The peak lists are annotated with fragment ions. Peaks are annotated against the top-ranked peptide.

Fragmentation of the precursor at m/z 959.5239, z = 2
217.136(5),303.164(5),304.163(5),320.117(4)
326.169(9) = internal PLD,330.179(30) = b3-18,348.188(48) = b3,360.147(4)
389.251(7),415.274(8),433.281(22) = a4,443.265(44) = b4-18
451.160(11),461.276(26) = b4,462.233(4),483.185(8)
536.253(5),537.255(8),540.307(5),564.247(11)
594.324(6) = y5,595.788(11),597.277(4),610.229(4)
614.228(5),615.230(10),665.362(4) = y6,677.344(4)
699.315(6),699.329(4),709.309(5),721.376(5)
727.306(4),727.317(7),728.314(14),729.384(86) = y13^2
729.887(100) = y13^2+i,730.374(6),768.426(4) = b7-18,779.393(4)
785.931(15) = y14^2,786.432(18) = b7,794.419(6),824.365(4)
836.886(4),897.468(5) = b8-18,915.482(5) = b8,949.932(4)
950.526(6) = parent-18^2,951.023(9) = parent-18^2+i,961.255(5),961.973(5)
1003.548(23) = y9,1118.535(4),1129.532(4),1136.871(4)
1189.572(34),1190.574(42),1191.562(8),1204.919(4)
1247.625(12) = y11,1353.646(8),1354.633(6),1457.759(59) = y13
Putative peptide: VFTIPLDEPLQAQYGVK
Estimated probability: 90%
Elemental formula: C90H140N20O26
Protein: 50S ribosomal protein L24 (NEF87_003557, A0ABY6HY79)
Location: 26-42
Protein's organism: Candidatus Lokiarchaeum
Precursor neutral mass: 1917.033 Da
Residues the ladder does not order: V1-T3, P5-L6, P9-Q11, Q13-K17

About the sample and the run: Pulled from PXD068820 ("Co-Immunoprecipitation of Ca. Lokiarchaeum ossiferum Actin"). Derived from Candidatus Lokiarchaeum ossiferum. The sample: material: formaldehyde-crosslinked cell lysate; treatment: anti-Lokiactin antibody pull-down; extract: immunoprecipitation, on-bead digest. The protein sample was treated with trypsin for digestion. Spectra from timsTOF HT.